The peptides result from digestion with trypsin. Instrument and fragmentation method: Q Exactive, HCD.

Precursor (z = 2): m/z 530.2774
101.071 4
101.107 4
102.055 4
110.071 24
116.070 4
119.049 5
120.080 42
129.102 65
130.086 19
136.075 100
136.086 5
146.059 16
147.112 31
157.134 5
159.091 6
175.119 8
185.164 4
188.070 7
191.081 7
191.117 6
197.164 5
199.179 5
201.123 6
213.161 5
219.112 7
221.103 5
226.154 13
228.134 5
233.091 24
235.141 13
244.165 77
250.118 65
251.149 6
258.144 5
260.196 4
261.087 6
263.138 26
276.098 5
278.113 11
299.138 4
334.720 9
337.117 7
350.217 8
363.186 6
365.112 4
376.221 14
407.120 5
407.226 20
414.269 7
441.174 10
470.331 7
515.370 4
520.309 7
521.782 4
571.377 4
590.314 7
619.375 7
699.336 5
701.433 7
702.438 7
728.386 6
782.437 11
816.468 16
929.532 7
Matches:
1) NYYVLYPK (confident, 99%)
Modified residues: none
Molecular formula: C53H74N10O13
Theoretical neutral mass: 1058.5437 Da
Precursor error: -3.2 ppm
Precursor neutral mass: 1058.540 Da
Annotated peaks:
101.071 4 unknown
101.107 4 immonium K
102.055 4 unknown
110.071 24 unknown
116.070 4 unknown
119.049 5 unknown
120.080 42 unknown
129.102 65 y1-H2O
130.086 19 y1-NH3
136.075 100 immonium Y
136.086 5 unknown
146.059 16 unknown
147.112 31 y1
157.134 5 unknown
159.091 6 unknown
175.119 8 unknown
185.164 4 unknown
188.070 7 unknown
191.081 7 unknown
191.117 6 unknown
197.164 5 unknown
199.179 5 unknown
201.123 6 unknown
213.161 5 unknown
219.112 7 unknown
221.103 5 unknown
226.154 13 y2-H2O
228.134 5 unknown
233.091 24 unknown
235.141 13 internal YV-CO
244.165 77 y2
250.118 65 a2
251.149 6 unknown
258.144 5 unknown
260.196 4 unknown
261.087 6 b2-NH3
263.138 26 internal YV
276.098 5 unknown
278.113 11 b2
299.138 4 unknown
334.720 9 unknown
337.117 7 unknown
350.217 8 unknown
363.186 6 unknown
365.112 4 unknown
376.221 14 internal YVL
407.120 5 unknown
407.226 20 y3
414.269 7 unknown
441.174 10 b3
470.331 7 unknown
515.370 4 unknown
520.309 7 y4
521.782 4 unknown
571.377 4 unknown
590.314 7 unknown
619.375 7 y5
699.336 5 unknown
701.433 7 unknown
702.438 7 unknown
728.386 6 unknown
782.437 11 y6
816.468 16 unknown
929.532 7 unknown